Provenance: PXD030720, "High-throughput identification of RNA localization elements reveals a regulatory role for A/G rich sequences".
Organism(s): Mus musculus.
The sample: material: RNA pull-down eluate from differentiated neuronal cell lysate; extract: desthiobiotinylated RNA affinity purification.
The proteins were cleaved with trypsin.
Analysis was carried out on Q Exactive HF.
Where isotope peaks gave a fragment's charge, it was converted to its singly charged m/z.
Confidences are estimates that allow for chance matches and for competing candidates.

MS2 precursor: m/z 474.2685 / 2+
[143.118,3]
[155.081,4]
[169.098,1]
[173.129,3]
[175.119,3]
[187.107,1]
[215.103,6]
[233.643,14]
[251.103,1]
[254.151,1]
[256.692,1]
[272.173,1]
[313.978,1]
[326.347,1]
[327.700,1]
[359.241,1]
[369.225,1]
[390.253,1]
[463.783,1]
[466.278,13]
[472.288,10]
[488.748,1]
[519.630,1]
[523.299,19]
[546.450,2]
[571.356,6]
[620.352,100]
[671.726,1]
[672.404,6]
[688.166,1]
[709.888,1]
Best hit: VDIPGPPPR, very high
Molecular formula: C43H70N12O12
Monoisotopic mass: 946.5236 Da
Precursor error: -1.2 ppm
Explained intensity: 77%
Backbone bonds with an ion: 7 of 8
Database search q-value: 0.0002
Organism: Mus musculus
Order not shown by the fragments: V1-D2
Peak identities:
155.081 → internal PG
175.119 → y1
187.107 → a2
215.103 → b2
233.643 → y4 2+
272.173 → y2
369.225 → y3
466.278 → y4
523.299 → y5
620.352 → y6